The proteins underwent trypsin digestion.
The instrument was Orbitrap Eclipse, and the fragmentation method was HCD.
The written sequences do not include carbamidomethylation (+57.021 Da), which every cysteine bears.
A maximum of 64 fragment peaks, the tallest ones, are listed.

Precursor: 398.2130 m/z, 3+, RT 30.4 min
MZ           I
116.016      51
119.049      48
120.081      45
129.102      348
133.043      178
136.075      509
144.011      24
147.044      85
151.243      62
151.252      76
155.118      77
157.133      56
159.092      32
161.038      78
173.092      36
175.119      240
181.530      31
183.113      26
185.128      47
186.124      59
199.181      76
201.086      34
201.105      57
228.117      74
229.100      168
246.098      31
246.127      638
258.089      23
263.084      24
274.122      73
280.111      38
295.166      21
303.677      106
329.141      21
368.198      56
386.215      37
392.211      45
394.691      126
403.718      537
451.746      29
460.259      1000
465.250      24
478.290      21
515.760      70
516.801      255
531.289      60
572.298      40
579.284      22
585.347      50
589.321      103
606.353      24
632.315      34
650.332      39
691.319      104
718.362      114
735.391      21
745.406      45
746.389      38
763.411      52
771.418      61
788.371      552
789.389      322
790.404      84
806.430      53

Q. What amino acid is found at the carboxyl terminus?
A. Arginine, written R.

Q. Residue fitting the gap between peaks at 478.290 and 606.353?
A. The observed gap, 128.063, agrees with the residue mass of glutamine (Q), 128.059.

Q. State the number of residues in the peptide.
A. The peptide is 9 residues long.

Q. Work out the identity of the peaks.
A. y1 at 175.119, y3 at 478.290, y4 at 606.353, y4++ at 303.677, y5 at 735.391, y5++ at 368.198, y6 at 806.430, y6++ at 403.718, y7++ at 460.259, y8++ at 516.801, b2 at 274.122, y4-NH3 at 589.321, y4-NH3++ at 295.166, y5-NH3 at 718.362, y7-NH3++ at 451.746, a1 at 133.043, a2 at 246.127, precursor-H2O+++ at 392.211, internal-IA-CO at 157.133, internal-AE-CO at 173.092, internal-IA at 185.128, internal-AE at 201.086, imm F at 120.081

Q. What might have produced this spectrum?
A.
- CLIAEQFRR | 99%

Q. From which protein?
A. Female cement gland peroxidase 2 (A0A649ZUF4), residues 561 to 569; it is shared, with other genes numbering 2.

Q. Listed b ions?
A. b2.

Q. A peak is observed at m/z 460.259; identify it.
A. The annotation at m/z 460.259 is y7++, which stands for the last 7 residues (IAEQFRR), charge 2+.

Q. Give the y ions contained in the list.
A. y1, y3, y4, y5, y6, y7 and y8.